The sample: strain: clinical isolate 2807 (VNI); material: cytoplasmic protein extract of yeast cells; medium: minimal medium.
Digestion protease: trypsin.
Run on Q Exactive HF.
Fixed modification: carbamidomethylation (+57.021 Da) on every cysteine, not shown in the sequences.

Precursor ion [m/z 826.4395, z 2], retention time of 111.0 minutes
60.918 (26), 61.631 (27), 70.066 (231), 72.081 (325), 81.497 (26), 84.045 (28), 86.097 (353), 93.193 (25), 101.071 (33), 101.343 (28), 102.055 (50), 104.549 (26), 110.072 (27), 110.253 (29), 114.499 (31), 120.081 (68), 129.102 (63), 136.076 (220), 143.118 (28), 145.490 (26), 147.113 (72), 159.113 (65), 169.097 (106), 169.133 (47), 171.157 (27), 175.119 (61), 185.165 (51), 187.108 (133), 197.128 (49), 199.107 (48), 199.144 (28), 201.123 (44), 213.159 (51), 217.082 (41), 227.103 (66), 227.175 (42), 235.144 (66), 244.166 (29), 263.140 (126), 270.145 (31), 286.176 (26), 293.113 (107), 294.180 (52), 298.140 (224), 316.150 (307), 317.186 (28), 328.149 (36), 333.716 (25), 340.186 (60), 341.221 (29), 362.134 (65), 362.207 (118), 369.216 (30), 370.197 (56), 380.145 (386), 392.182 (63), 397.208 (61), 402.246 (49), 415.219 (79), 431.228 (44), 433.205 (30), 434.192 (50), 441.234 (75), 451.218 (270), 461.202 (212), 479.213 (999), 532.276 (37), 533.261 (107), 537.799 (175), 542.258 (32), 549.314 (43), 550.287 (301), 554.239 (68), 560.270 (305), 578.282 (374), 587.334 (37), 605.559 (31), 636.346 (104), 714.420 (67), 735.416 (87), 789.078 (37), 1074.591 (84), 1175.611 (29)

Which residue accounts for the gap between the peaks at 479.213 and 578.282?
Observed difference: 99.069. Matching residue: valine (V). Residue mass: 99.068.

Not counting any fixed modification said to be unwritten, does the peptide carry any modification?
No, none.

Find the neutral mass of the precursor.
1650.864 Da, found by subtracting 1.00728 from the m/z and multiplying the difference by 2.

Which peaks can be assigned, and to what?
70.066 → imm(P)
72.081 → imm(V)
84.045 → imm(E-H2O)
86.097 → imm(L/I)
101.071 → imm(Q)
102.055 → imm(E)
120.081 → imm(F)
136.076 → imm(Y)
159.113 → a(2)
169.097 → b(2)-H2O
169.133 → internal VP-CO
175.119 → y(1)
185.165 → internal IV-CO
187.108 → b(2)
197.128 → internal VP
199.107 → internal PE-CO
213.159 → internal IV
217.082 → internal SE
227.103 → internal PE
235.144 → internal YV-CO
263.140 → internal YV
293.113 → internal EY
298.140 → b(3)-H2O
316.150 → b(3)
340.186 → internal PEI
362.134 → internal SEY-H2O
380.145 → internal SEY
392.182 → internal EYV
402.246 → y(3)
451.218 → a(4)
461.202 → b(4)-H2O
479.213 → b(4)
537.799 → y(9)^2
549.314 → y(4)
550.287 → a(5)
560.270 → b(5)-H2O
578.282 → b(5)
587.334 → y(10)^2
636.346 → y(5)
735.416 → y(6)
1074.591 → y(9)

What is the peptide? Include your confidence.
VSEYVPEIVSFVQR
Confidence: confident

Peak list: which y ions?
y1, y3, y4, y5, y6, y9 and y10.

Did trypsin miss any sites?
No.